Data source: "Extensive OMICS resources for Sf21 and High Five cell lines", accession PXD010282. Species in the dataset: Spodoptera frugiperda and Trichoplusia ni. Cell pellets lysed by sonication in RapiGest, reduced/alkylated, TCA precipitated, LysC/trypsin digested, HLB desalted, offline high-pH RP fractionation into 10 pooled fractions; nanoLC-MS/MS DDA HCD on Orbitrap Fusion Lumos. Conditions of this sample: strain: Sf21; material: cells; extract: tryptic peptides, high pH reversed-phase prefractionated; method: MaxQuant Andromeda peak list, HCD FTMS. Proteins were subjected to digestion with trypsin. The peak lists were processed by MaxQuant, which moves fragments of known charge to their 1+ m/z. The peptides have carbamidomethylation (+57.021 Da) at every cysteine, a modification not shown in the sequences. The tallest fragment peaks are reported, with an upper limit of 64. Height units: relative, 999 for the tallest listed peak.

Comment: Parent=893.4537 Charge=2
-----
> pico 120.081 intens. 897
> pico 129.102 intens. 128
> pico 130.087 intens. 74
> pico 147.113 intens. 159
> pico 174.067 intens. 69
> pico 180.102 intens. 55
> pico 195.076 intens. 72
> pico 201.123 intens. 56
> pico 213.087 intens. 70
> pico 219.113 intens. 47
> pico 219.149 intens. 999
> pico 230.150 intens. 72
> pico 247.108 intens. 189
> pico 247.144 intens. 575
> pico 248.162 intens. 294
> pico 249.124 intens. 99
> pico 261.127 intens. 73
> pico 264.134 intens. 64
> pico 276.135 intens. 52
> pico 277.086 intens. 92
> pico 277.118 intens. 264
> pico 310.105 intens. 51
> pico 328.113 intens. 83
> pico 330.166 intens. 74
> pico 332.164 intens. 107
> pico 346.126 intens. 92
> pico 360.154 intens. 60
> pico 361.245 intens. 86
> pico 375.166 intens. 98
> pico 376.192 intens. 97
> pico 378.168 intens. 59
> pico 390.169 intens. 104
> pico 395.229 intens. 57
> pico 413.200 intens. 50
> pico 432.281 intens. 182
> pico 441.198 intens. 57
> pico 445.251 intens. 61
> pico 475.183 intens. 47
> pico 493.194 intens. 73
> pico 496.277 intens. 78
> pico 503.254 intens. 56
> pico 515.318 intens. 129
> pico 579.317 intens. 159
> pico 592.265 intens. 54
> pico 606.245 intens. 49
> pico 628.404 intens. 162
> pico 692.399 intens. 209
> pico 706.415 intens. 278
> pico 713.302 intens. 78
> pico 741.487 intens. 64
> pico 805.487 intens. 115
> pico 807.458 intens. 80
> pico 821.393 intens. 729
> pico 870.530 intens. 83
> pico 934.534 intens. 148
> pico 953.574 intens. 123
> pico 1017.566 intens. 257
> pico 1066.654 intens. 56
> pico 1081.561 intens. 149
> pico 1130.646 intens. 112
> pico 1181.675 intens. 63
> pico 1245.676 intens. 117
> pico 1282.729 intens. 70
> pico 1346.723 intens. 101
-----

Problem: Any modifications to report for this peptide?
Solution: Yes, list oxidation on M7 and oxidation on M11.

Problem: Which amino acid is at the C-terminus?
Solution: Lysine, K.

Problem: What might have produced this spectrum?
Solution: VFETDIM(+15.99)EILM(+15.99)AITK
Estimated probability: 99%

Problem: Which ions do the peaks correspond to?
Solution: 147.113 is y1, 248.162 is y2, 361.245 is y3, 432.281 is y4, 579.317 is y5, 692.399 is y6, 805.487 is y7, 934.534 is y8, 1081.561 is y9, 247.144 is b2, 376.192 is b3, 592.265 is b5, 129.102 is y1-H2O, 130.087 is y1-NH3, 230.150 is y2-H2O, 515.318 is y5-CH4SO, 628.404 is y6-CH4SO, 741.487 is y7-CH4SO, 870.530 is y8-CH4SO, 1017.566 is y9-CH4SO, 1130.646 is y10-CH4SO, 1245.676 is y11-CH4SO, 1346.723 is y12-CH4SO, 219.149 is a2, 249.124 is FE-CO internal, 261.127 is IM(+15.99) internal, 277.086 is M(+15.99)E internal, 277.118 is FE internal, 328.113 is ETD-H2O internal, 330.166 is TDI internal, 332.164 is LM(+15.99)A internal, 346.126 is ETD internal, 360.154 is FET-H2O internal, 378.168 is FET internal, 390.169 is IM(+15.99)E internal, 445.251 is ILM(+15.99)A internal, 493.194 is FETD internal, 503.254 is IM(+15.99)EI internal, 120.081 is immonium F

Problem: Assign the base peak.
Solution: At m/z 219.149: a2, corresponding to the first 2 residues (VF), charge 1+, minus CO.

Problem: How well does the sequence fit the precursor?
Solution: Theoretical m/z = 893.4543, thus error = -0.7 ppm.

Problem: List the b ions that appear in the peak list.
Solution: b2, b3 and b5.

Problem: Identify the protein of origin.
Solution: Protein unc-45 homolog B (LOC118274680, A0A2H1V0Z9, Spodoptera frugiperda), residues 879 to 893.